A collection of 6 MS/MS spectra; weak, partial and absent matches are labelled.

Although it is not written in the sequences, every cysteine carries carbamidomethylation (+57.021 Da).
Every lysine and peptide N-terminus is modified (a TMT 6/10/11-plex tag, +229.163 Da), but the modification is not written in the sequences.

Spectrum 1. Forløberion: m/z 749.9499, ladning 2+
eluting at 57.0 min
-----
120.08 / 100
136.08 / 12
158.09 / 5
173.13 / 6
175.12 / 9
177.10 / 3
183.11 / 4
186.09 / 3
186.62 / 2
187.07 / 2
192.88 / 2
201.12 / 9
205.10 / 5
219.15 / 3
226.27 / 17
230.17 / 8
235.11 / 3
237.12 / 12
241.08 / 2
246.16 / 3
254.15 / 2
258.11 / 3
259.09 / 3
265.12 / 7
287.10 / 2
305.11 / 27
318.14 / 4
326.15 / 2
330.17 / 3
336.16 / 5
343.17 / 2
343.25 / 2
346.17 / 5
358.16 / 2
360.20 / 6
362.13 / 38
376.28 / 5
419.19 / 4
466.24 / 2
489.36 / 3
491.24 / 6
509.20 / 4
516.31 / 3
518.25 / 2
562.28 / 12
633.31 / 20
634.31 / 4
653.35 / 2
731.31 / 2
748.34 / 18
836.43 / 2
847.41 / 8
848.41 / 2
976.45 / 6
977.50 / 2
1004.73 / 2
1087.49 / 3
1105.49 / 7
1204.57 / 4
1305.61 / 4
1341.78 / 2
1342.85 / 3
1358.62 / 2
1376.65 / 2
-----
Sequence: not identified

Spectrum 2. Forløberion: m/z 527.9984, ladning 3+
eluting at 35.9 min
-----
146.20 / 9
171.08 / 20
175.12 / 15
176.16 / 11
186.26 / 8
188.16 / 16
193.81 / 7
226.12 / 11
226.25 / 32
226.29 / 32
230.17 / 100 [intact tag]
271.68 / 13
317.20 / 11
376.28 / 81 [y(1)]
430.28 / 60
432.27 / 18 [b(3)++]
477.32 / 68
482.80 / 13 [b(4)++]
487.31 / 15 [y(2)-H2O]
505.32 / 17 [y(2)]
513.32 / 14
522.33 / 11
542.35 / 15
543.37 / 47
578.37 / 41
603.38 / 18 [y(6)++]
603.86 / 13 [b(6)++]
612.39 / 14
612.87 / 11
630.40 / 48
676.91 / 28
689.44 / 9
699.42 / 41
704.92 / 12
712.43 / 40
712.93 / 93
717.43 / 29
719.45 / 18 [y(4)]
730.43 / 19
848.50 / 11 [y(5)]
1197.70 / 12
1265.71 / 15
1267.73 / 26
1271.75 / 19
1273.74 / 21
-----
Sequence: FKETIEK
Reliability: 95%
Elemental formula: C65[13C]12H127N12[15N]3O19

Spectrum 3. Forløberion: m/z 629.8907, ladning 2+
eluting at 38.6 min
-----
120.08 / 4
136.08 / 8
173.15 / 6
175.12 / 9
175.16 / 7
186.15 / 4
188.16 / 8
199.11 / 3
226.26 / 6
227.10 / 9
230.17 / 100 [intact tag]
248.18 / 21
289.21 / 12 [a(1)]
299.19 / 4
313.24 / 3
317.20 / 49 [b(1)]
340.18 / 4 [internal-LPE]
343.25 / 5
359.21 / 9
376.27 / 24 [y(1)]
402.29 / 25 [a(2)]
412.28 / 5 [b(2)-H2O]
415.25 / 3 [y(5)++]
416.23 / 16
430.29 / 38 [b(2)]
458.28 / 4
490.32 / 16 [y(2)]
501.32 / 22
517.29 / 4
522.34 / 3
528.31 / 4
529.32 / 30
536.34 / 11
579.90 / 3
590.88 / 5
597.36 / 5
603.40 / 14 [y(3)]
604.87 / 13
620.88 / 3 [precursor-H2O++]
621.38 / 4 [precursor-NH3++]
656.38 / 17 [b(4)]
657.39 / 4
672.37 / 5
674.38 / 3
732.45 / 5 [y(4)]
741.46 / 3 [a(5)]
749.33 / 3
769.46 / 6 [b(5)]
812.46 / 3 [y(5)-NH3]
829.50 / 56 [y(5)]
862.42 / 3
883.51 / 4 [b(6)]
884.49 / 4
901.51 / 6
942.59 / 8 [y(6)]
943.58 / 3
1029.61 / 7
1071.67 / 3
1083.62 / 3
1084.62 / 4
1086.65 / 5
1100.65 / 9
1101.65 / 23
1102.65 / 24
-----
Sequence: SLPEINK
Reliability: 90%
Elemental formula: C51[13C]8H101N11[15N]2O16

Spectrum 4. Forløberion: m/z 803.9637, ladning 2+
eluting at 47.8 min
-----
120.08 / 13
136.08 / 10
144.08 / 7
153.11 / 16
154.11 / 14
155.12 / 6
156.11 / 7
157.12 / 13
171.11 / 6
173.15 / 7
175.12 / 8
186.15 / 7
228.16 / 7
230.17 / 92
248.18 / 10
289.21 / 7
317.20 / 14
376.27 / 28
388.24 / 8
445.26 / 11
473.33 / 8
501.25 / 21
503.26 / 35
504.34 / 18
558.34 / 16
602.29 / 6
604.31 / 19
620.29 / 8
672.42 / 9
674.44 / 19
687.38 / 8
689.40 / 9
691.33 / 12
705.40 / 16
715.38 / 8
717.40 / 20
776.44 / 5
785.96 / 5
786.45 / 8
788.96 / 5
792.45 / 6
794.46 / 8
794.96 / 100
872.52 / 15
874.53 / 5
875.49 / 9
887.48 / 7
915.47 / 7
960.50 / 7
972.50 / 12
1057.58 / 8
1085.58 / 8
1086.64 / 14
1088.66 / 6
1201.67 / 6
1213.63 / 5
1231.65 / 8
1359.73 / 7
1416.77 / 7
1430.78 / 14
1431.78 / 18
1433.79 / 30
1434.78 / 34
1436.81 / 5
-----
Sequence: not identified

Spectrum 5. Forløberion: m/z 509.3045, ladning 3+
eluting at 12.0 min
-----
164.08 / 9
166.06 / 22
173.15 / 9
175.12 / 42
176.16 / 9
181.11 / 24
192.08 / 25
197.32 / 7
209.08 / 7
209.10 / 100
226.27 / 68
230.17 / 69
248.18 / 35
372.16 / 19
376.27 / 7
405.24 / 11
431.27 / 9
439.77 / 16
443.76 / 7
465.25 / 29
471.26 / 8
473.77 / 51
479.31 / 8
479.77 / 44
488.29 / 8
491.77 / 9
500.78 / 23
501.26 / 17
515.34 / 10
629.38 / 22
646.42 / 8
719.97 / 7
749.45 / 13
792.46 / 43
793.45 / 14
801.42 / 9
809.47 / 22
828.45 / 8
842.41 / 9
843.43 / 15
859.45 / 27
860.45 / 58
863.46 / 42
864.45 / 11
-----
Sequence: unassigned

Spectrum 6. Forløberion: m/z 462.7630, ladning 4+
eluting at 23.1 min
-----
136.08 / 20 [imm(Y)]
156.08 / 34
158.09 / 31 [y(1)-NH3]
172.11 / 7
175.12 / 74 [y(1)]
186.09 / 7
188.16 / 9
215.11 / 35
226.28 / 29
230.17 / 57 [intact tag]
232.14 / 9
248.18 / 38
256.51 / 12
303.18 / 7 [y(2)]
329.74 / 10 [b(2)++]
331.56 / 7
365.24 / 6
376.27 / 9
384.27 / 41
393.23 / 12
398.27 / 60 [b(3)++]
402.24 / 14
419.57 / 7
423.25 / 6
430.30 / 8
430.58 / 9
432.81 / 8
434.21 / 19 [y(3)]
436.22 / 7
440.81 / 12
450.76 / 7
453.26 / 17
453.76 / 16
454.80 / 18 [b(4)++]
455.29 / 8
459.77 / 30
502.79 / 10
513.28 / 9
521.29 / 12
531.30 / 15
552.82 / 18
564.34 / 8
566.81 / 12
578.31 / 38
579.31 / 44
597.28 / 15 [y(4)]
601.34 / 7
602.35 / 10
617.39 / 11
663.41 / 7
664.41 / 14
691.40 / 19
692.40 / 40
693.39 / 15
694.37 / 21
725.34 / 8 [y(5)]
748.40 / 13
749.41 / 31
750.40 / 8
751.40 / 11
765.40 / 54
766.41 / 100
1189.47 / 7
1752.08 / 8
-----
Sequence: KAHLTNQYMQR
Reliability: 98%
Elemental formula: C75[13C]8H136N22[15N]2O21S

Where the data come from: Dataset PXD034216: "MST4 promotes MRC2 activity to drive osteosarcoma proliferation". The analysed material came from Homo sapiens. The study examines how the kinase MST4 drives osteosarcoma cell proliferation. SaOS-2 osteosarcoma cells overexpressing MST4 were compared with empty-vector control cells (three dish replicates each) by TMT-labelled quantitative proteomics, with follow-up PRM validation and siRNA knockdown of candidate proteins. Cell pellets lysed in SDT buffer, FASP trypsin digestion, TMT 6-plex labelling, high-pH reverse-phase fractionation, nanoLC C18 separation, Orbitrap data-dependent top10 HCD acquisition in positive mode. Experimental condition: strain: SaOS-2; material: osteosarcoma cells; tmt mix: MST4 overexpression and empty vector control, three replicates each. Digestion: trypsin. Instrument: Orbitrap Fusion, HCD.